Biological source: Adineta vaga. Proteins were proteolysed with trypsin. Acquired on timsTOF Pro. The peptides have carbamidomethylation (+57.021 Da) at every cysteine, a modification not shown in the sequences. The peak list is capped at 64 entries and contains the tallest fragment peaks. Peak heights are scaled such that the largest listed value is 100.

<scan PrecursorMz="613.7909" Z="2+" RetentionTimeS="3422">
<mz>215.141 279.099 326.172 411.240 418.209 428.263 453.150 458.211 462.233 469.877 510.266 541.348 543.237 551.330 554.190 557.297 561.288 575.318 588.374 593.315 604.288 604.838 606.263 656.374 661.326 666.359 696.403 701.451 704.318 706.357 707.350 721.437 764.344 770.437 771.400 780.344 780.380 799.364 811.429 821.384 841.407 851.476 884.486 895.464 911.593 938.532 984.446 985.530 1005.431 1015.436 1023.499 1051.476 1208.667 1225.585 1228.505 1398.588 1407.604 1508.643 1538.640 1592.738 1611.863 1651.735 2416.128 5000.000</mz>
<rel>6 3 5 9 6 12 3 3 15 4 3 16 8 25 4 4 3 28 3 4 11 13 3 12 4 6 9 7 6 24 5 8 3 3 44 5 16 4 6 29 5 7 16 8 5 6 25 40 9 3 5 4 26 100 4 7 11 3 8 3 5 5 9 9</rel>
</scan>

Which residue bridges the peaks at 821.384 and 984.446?
The gap amounts to 163.062; the matching residue is tyrosine (Y) at residue mass 163.063.

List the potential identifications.
EIYDMLTEGR
Confidence: 99%

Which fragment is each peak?
m/z 215.141: a2
m/z 462.233: y4
m/z 557.297: y5-18
m/z 575.318: y5
m/z 706.357: y6
m/z 821.384: y7
m/z 984.446: y8

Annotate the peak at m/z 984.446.
m/z 984.446 corresponds to y8, i.e. the last 8 residues (YDMLTEGR), charge 1+.

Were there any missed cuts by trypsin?
Missed sites: 0.

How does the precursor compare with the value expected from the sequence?
The expected m/z is 613.7897, making the error +1.9 ppm.